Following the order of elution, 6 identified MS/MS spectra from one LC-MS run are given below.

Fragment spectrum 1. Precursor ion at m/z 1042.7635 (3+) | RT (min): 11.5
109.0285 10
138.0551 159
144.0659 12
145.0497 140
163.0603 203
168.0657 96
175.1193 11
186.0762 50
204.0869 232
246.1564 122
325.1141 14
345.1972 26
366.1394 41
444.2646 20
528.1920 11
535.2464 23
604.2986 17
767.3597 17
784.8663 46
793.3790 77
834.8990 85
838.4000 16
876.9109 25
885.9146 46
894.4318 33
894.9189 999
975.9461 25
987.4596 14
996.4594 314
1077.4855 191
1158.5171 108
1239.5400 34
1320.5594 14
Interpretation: (+229.16)-DVC(+57.02)YAN(+1540.53)VSSDAR (prob. 90%)
Modifications: a TMT 6/10/11-plex tag on the N-terminus, carbamidomethylation on C3 and an N-glycan of composition HexNAc2Hex7 on N6; Monoisotopic mass: 3125.2690 Da; Explained intensity: 80%; Organism: Chlamydomonas reinhardtii
Assignments:
| m/z | ion |
|---|---|
| 138.0551 | HexNAc fragment |
| 144.0659 | HexNAc fragment |
| 168.0657 | HexNAc-2H2O |
| 175.1193 | y1 |
| 186.0762 | HexNAc-H2O |
| 204.0869 | HexNAc |
| 246.1564 | y2 |
| 345.1972 | b1 |
| 366.1394 | HexHexNAc |
| 444.2646 | b2 |
| 528.1920 | Hex2HexNAc |
| 535.2464 | y5 |
| 604.2986 | b3 |
| 767.3597 | b4 |
| 793.3790 | Y0^2 |
| 838.4000 | b5 |
| 894.9189 | Y1^2 |
| 996.4594 | Y2^2 |
| 1077.4855 | Y3^2 |
| 1158.5171 | Y4^2 |
| 1239.5400 | Y5^2 |

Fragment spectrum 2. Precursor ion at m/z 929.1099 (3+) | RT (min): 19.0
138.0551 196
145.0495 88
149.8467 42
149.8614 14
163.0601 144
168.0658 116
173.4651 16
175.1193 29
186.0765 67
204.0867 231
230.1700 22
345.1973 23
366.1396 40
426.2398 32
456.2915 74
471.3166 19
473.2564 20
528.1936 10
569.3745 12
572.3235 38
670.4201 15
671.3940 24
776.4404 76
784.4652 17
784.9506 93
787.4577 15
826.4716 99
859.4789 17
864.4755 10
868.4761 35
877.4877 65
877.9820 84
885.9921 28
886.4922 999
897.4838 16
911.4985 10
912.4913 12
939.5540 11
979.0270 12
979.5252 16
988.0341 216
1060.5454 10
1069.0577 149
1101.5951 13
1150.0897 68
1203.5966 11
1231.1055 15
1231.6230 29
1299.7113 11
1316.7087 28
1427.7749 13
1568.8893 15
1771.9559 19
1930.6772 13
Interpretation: (+229.16)-DQVVN(+1216.42)NTLPALR (prob. 90%)
Modifications: a TMT 6/10/11-plex tag on the N-terminus and an N-glycan of composition HexNAc2Hex5 on N5; Monoisotopic mass: 2784.3114 Da; Explained intensity: 72%; Organism: Chlamydomonas reinhardtii
Assignments:
| m/z | ion |
|---|---|
| 138.0551 | HexNAc fragment |
| 168.0658 | HexNAc-2H2O |
| 175.1193 | y1 |
| 186.0765 | HexNAc-H2O |
| 204.0867 | HexNAc |
| 230.1700 | tag ion |
| 345.1973 | b1 |
| 366.1396 | HexHexNAc |
| 456.2915 | y4 |
| 473.2564 | b2 |
| 528.1936 | Hex2HexNAc |
| 569.3745 | y5 |
| 572.3235 | b3 |
| 670.4201 | y6 |
| 671.3940 | b4 |
| 784.4652 | y7 |
| 784.9506 | Y0^2 |
| 886.4922 | Y1^2 |
| 988.0341 | Y2^2 |
| 1069.0577 | Y3^2 |
| 1150.0897 | Y4^2 |
| 1231.1055 | Y5^2 |
| 1568.8893 | Y0 |
| 1771.9559 | Y1 |

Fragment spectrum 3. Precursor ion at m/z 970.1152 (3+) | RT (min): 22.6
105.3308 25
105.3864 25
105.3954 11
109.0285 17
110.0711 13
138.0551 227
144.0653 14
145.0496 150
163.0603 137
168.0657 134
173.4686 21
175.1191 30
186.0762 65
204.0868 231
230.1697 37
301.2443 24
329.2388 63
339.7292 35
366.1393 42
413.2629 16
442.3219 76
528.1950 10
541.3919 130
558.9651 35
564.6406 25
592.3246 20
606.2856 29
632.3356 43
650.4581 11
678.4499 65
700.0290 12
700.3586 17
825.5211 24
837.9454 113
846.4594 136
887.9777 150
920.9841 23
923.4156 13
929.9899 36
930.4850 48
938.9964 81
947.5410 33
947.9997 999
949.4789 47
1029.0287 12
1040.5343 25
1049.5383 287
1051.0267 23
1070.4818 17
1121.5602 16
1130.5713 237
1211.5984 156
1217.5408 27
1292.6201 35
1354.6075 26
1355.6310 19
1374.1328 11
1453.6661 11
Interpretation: (+229.16)-VLVHFFN(+1216.42)GSASER (prob. 90%)
Modifications: a TMT 6/10/11-plex tag on the N-terminus and an N-glycan of composition HexNAc2Hex5 on N7; Monoisotopic mass: 2907.3223 Da; Explained intensity: 73%
Assignments:
| m/z | ion |
|---|---|
| 110.0711 | imm H |
| 138.0551 | HexNAc fragment |
| 144.0653 | HexNAc fragment |
| 168.0657 | HexNAc-2H2O |
| 175.1191 | y1 |
| 186.0762 | HexNAc-H2O |
| 204.0868 | HexNAc |
| 230.1697 | tag ion |
| 301.2443 | a1 |
| 329.2388 | b1 |
| 339.7292 | b4^2 |
| 366.1393 | HexHexNAc |
| 413.2629 | b5^2 |
| 442.3219 | b2 |
| 528.1950 | Hex2HexNAc |
| 541.3919 | b3 |
| 564.6406 | Y0^3 |
| 606.2856 | y6 |
| 632.3356 | Y1^3 |
| 650.4581 | a4 |
| 678.4499 | b4 |
| 700.0290 | Y2^3 |
| 700.3586 | Y2^3+i |
| 825.5211 | b5 |
| 846.4594 | Y0^2 |
| 947.9997 | Y1^2 |
| 1049.5383 | Y2^2 |
| 1130.5713 | Y3^2 |
| 1211.5984 | Y4^2 |
| 1292.6201 | Y5^2 |

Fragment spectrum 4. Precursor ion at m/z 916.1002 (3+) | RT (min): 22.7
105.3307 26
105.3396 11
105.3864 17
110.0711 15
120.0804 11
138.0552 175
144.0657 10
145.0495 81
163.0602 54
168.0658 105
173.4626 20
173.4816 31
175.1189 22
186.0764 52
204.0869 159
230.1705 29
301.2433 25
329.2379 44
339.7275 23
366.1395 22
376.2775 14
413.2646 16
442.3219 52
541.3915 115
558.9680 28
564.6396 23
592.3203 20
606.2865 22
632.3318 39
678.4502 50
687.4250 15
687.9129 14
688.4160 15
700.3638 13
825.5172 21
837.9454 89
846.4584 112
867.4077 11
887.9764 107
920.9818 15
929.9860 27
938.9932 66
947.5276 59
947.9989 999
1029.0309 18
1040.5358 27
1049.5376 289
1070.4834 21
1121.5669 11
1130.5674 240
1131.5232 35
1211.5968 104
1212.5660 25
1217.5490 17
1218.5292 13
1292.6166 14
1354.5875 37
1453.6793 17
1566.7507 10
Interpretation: (+229.16)-VLVHFFN(+1054.37)GSASER (prob. 90%)
Modifications: a TMT 6/10/11-plex tag on the N-terminus and an N-glycan of composition HexNAc2Hex4 on N7; Monoisotopic mass: 2745.2694 Da; Explained intensity: 74%
Assignments:
| m/z | ion |
|---|---|
| 110.0711 | imm H |
| 120.0804 | imm F |
| 138.0552 | HexNAc fragment |
| 144.0657 | HexNAc fragment |
| 168.0658 | HexNAc-2H2O |
| 175.1189 | y1 |
| 186.0764 | HexNAc-H2O |
| 204.0869 | HexNAc |
| 230.1705 | tag ion |
| 301.2433 | a1 |
| 329.2379 | b1 |
| 339.7275 | b4^2 |
| 366.1395 | HexHexNAc |
| 413.2646 | b5^2 |
| 442.3219 | b2 |
| 541.3915 | b3 |
| 564.6396 | Y0^3 |
| 606.2865 | y6 |
| 632.3318 | Y1^3 |
| 678.4502 | b4 |
| 825.5172 | b5 |
| 846.4584 | Y0^2 |
| 947.9989 | Y1^2 |
| 1049.5376 | Y2^2 |
| 1130.5674 | Y3^2 |
| 1211.5968 | Y4^2 |
| 1292.6166 | Y5^2 |

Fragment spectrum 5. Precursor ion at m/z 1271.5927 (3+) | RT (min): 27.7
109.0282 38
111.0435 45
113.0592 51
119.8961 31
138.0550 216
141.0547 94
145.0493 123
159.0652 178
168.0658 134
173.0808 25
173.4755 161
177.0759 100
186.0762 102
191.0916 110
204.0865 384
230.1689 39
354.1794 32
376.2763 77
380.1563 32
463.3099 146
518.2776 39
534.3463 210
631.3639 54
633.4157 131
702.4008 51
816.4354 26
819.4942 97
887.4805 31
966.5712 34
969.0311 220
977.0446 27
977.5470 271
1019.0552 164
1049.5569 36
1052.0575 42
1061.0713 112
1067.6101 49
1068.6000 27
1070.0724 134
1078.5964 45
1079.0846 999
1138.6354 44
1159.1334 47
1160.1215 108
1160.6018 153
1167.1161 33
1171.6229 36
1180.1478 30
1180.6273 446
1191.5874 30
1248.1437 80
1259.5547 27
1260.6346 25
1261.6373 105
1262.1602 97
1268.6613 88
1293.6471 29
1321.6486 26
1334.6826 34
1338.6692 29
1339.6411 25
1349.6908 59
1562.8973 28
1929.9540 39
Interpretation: (+229.16)-SSNLANATFWVASK(+229.16) carrying about 1858 Da of N-glycan of unsettled composition, taking the precursor as the M+1 isotope peak (prob. 90%)
Assignments:
| m/z | ion |
|---|---|
| 138.0550 | HexNAc fragment |
| 168.0658 | HexNAc-2H2O |
| 186.0762 | HexNAc-H2O |
| 204.0865 | HexNAc |
| 230.1689 | tag ion |
| 376.2763 | y1 |
| 463.3099 | y2 |
| 518.2776 | b3 |
| 534.3463 | y3 |
| 631.3639 | b4 |
| 633.4157 | y4 |
| 702.4008 | b5 |
| 816.4354 | b6 |
| 819.4942 | y5 |
| 887.4805 | b7 |
| 966.5712 | y6 |
| 977.5470 | Y0^2 |
| 1067.6101 | y7 |
| 1079.0846 | Y1^2 |
| 1180.6273 | Y2^2 |

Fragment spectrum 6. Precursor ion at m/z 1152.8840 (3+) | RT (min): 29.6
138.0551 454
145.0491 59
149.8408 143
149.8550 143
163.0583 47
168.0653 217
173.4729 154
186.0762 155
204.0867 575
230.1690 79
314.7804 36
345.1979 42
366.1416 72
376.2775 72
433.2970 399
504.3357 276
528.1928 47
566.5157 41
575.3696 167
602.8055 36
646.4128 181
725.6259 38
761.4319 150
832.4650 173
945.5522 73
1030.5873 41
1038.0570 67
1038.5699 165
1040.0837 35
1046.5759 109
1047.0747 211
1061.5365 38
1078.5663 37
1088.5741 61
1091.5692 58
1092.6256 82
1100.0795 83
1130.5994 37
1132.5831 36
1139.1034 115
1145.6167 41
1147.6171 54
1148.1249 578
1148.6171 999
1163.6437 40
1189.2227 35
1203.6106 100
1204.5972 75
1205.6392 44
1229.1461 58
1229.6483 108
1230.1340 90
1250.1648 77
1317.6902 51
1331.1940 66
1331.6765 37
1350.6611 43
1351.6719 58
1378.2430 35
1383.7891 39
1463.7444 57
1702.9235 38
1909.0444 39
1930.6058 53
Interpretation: (+229.16)-DLGNQTAAFLADAAAGK(+229.16) with an N-glycan of about 1362 Da, composition not settled, taking the precursor as the M+2 isotope peak (prob. 90%)
Assignments:
| m/z | ion |
|---|---|
| 138.0551 | HexNAc fragment |
| 168.0653 | HexNAc-2H2O |
| 186.0762 | HexNAc-H2O |
| 204.0867 | HexNAc |
| 230.1690 | tag ion |
| 345.1979 | b1 |
| 366.1416 | HexHexNAc |
| 376.2775 | y1 |
| 433.2970 | y2 |
| 504.3357 | y3 |
| 528.1928 | Hex2HexNAc |
| 575.3696 | y4 |
| 646.4128 | y5 |
| 761.4319 | y6 |
| 832.4650 | y7 |
| 945.5522 | y8 |
| 1046.5759 | Y0^2 |
| 1047.0747 | Y0^2+i |
| 1092.6256 | y9 |
| 1147.6171 | b9 |
| 1148.1249 | Y1^2 |
| 1148.6171 | Y1^2+i |
| 1163.6437 | y10 |

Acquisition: Origin (species): Chlamydomonas reinhardtii. The sample: material: extracellular vesicles from culture medium. The protease here was trypsin. The fragmentation method was HCD, and the measurements were made on Orbitrap Fusion.